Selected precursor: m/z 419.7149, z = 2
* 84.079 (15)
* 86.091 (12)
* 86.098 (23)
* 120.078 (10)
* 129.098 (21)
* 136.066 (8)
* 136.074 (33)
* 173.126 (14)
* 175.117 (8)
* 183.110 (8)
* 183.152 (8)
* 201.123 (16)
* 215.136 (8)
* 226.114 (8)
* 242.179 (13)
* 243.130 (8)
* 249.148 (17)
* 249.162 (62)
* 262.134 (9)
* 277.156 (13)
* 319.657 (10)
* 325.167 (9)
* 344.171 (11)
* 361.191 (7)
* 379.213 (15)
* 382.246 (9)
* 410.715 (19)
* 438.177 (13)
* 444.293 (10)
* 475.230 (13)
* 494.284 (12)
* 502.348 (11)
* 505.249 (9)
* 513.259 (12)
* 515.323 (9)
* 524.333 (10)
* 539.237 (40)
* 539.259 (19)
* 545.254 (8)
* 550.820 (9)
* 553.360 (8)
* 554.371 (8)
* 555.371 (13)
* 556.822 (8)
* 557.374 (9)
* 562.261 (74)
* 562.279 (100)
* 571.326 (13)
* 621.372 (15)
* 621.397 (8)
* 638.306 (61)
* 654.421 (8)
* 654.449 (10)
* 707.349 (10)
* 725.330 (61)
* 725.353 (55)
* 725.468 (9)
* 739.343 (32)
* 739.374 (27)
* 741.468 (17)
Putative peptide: VTVC(cam)FGR
Estimated probability: 99%
Modifications: carbamidomethylation on C4; Molecular formula: C36H59N11O10S; Calculated mass: 837.4167 Da; Mass error: -1.7 ppm; Share of listed intensity explained: 21%; Bonds covered: 5 of 6; Order taken from the database: F5-G6
Assignments: 175.12 is y1, 379.21 is y3, 539.24 is y4, 638.31 is y5, 319.66 is y5^2, 739.34 is y6, 201.12 is b2, 183.11 is b2-H2O, 173.13 is a2, 410.72 is p-H2O^2, 120.08 is imm(F)

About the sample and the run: Taxon: Homo sapiens. The peptides result from digestion with trypsin. Source instrument: TripleTOF 5600.